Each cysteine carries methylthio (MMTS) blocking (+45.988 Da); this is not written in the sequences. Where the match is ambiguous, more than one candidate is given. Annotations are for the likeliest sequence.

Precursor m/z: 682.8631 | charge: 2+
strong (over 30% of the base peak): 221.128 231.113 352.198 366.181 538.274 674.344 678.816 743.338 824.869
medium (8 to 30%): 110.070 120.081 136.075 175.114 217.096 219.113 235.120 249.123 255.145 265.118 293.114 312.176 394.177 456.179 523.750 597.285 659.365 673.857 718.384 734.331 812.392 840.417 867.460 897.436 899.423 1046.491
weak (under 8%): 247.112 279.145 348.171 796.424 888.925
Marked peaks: 255.145 y2; 352.198 y3; 659.365 y6; 796.424 y7; 867.460 y8; 673.857 precursor-18^2; 674.344 precursor-17^2; 110.070 immonium H
Peptide matches: {"QQQLAHHGLPHV": 0.85}
Calculated mass: 1363.7109 Da; Error: +0.5 ppm; Share of listed intensity explained: 16%; Backbone bonds with an ion: 5 of 11; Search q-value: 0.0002; Residues whose order the peaks leave open: Q1-L4, H7-L9, H11-V12

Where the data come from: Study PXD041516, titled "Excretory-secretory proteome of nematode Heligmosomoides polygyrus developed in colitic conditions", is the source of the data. The analysed material came from Heligmosomoides polygyrus bakeri. Protein cleavage by trypsin. Acquisition instrument: LTQ Orbitrap Elite.